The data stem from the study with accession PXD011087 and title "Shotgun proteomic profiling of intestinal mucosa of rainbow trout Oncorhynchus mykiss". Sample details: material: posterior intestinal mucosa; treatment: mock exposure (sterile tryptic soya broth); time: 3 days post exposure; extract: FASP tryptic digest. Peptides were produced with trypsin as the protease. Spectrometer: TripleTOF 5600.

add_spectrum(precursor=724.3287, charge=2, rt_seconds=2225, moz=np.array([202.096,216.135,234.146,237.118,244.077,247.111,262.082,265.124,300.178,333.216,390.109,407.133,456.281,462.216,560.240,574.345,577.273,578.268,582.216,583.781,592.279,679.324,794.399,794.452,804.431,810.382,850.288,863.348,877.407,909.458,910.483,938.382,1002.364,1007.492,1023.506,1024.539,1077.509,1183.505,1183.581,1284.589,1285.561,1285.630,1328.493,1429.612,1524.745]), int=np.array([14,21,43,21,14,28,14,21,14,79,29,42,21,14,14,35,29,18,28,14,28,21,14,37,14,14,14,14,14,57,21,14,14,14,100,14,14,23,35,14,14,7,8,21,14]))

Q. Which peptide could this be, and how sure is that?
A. YTC[+57.0215]NDGYQIVSK
Posterior probability: 99%

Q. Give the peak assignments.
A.
m/z 234.146: y2 +SK
m/z 333.216: y3 +V
m/z 574.345: y5 +QI
m/z 794.452: y7 +GY
m/z 909.458: y8 +D
m/z 1023.506: y9 +N
m/z 592.279: y10^2 +C[+57.0215]
m/z 1284.589: y11 +T
m/z 1002.364: b8
m/z 216.135: y2-18
m/z 247.111: b2-18
m/z 407.133: b3-18
m/z 390.109: internal C[+57.0215]ND